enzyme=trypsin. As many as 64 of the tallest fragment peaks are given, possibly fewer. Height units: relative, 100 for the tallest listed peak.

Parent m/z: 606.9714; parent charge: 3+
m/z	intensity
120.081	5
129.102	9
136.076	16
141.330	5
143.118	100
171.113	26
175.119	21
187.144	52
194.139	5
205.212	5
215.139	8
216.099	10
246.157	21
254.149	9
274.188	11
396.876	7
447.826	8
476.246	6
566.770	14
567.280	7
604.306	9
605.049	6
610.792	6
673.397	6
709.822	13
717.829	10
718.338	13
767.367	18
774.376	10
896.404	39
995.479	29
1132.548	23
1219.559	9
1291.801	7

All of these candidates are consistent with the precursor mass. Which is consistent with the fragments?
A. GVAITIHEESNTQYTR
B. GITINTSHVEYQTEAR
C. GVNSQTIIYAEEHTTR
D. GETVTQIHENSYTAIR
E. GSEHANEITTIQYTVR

GITINTSHVEYQTEAR, listed as B. Matched b and y ions per candidate: 2 for A, 13 for B, 1 for C, 2 for D and 2 for E.

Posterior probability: 0.99
Annotated peaks: imm Y (136.076) | a2 (143.118) | b2 (171.113) | y1 (175.119) | internal IT-CO (187.144) | internal IT (215.139) | internal NT (216.099) | y2 (246.157) | b3-H2O (254.149) | y4 (476.246) | y9++ (566.770) | y5 (604.306) | y12++ (717.829) | y6 (767.367) | y13++ (774.376) | y7 (896.404) | y8 (995.479) | y9 (1132.548) | y10 (1219.559)